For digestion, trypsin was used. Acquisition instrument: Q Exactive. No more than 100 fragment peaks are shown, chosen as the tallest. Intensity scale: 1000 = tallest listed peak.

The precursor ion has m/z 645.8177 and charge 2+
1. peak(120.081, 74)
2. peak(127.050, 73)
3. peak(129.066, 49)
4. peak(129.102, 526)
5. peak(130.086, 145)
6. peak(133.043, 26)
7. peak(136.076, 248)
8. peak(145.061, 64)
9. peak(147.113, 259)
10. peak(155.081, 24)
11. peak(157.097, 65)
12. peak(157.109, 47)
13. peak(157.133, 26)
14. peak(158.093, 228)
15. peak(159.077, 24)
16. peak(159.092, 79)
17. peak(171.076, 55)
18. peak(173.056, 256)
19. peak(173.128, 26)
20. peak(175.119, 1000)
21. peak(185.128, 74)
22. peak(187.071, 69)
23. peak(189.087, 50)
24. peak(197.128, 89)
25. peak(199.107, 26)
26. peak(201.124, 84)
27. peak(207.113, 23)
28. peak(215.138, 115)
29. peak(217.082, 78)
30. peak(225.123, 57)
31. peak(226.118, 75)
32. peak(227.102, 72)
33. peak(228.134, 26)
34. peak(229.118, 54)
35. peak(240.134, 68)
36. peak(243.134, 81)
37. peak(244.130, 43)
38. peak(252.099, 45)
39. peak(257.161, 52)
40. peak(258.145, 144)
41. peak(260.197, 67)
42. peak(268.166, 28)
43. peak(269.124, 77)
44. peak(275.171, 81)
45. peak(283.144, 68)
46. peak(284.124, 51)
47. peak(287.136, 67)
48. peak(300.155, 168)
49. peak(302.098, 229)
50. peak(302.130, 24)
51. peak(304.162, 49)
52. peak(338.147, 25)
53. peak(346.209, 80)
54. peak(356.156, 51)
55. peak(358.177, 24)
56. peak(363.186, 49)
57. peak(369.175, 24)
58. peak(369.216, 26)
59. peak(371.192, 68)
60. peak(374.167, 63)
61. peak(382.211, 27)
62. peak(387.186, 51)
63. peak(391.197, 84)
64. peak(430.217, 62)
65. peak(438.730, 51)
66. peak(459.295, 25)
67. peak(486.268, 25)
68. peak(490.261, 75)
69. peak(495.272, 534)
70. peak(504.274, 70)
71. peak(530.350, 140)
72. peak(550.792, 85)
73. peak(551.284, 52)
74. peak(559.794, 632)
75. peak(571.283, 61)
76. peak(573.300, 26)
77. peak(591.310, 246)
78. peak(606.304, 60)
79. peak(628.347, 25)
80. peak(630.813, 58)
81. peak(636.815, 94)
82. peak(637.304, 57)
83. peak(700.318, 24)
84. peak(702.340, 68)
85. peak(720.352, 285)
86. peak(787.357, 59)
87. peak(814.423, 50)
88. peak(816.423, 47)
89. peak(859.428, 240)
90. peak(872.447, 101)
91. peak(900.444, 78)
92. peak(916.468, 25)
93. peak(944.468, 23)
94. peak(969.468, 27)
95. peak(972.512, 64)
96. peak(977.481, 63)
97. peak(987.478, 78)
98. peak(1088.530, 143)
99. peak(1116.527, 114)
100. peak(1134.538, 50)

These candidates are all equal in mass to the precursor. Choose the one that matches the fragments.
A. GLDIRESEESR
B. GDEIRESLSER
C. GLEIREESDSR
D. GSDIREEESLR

B, i.e. GDEIRESLSER.

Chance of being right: 99%
Annotation:
ion	m/z
a2	145.061
y1-H2O	157.109
y1-NH3	158.093
b2	173.056
int(SL-CO)	173.128
y1	175.119
int(ES-CO)	189.087
int(SL)	201.124
int(EI-CO)	215.138
int(ES)	217.082
int(EI-H2O)	225.123
int(EI)	243.134
y2-NH3	287.136
b3	302.098
y2	304.162
y3-NH3	374.167
y3	391.197
y7-NH3^2	430.217
y7^2	438.730
y4-H2O	486.268
y8^2	495.272
y4	504.274
y9-H2O^2	550.792
y9-NH3^2	551.284
y9^2	559.794
b5	571.283
y5-H2O	573.300
y5	591.310
parent-H2O^2	636.815
parent-NH3^2	637.304
y6-H2O	702.340
y6	720.352
b7	787.357
y7-NH3	859.428
a8	872.447
b8	900.444
b9-H2O	969.468
y8-NH3	972.512
b9	987.478
b10	1116.527